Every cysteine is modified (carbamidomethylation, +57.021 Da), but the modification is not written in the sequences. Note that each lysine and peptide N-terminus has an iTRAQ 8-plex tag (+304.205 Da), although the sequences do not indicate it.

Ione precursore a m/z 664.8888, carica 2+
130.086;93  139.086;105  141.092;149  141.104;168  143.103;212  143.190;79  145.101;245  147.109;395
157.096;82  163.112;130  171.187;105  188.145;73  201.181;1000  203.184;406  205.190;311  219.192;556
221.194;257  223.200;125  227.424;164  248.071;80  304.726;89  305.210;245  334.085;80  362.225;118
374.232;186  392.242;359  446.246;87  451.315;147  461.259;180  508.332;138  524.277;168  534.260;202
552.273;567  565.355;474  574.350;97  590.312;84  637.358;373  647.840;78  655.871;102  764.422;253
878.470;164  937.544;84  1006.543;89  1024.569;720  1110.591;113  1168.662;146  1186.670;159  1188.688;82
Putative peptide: SCIVGGK (very strong, 98%)
Modified residues: only the fixed ones | Molecular formula: C43[13C]14H101N15[15N]2O16S | Calculated monoisotopic mass: 1327.7743 Da | Explained intensity: 31% | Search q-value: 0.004 | Order not fixed by the main ion series: I3-V4
Fragment assignments:
305.210  intact tag
392.242  b1
451.315  y1
508.332  y2
524.277  a2
534.260  b2-H2O
552.273  b2
565.355  y3
637.358  a3
764.422  b4
878.470  b6
937.544  y6

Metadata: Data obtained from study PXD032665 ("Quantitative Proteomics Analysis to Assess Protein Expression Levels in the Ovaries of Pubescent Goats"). Biological source: Capra hircus. Experimental condition: strain: Anhui white goat; material: ovary; itraq mix: prepubertal and pubertal ovaries. The protease used was trypsin. Spectrometer: Q Exactive HF.